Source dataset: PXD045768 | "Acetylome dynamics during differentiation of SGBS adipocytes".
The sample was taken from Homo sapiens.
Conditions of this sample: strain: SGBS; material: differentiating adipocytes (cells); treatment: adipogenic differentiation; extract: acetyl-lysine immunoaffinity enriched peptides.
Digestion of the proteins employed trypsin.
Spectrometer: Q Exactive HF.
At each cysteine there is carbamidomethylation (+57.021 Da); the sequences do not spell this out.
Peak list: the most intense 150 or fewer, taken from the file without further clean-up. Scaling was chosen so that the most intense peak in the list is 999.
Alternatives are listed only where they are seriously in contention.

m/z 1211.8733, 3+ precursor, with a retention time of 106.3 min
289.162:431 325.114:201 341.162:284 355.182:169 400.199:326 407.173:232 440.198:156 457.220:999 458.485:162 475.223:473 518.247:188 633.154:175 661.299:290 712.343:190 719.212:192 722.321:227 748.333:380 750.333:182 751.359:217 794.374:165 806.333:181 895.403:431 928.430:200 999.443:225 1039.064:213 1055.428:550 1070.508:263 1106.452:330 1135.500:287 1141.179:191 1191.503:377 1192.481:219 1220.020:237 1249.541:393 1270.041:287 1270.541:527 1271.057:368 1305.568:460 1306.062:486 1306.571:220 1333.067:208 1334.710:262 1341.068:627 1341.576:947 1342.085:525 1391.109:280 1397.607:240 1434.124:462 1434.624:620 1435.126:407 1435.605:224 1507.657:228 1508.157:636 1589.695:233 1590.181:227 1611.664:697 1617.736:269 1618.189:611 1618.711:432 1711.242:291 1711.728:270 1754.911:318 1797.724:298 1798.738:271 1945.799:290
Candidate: NVWGYFSVAATGGLHEFADSQFGHCFSWGENR
Estimated confidence: firm, 99%
Not ruled out: -
PTMs: only the fixed ones | Theoretical neutral mass: 3632.5956 Da | Precursor mass error: +0.7 ppm | Intensity explained: 56% | Backbone bonds with an ion: 16 of 31 | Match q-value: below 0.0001 | From protein: Acetyl-CoA carboxylase 2 (ACACB, O00763) | Residues: 679-710 | Taxon: Homo sapiens | Neutral mass: 3632.598 Da
Fragment matches: y2 = 289.162 | y4 = 475.223 | y5 = 661.299 | y6 = 748.333 | y7 = 895.403 | y8 = 1055.428 | y9 = 1192.481 | y13 = 1611.664 | y13(2+) = 806.333 | y15 = 1797.724 | y22(2+) = 1270.041 | y23(2+) = 1305.568 | y24(2+) = 1341.068 | y26(2+) = 1434.124 | y27(2+) = 1507.657 | b3 = 400.199 | b4 = 457.220 | b4-NH3 = 440.198 | b6-NH3 = 750.333 | y22(2+) 13C = 1270.541 | y23(2+) 13C = 1306.062 | y23(2+) 13C2 = 1306.571 | y24(2+) 13C = 1341.576 | y24(2+) 13C2 = 1342.085 | y26(2+) 13C = 1434.624 | y26(2+) 13C2 = 1435.126 | y27(2+) 13C = 1508.157 | y15 13C = 1798.738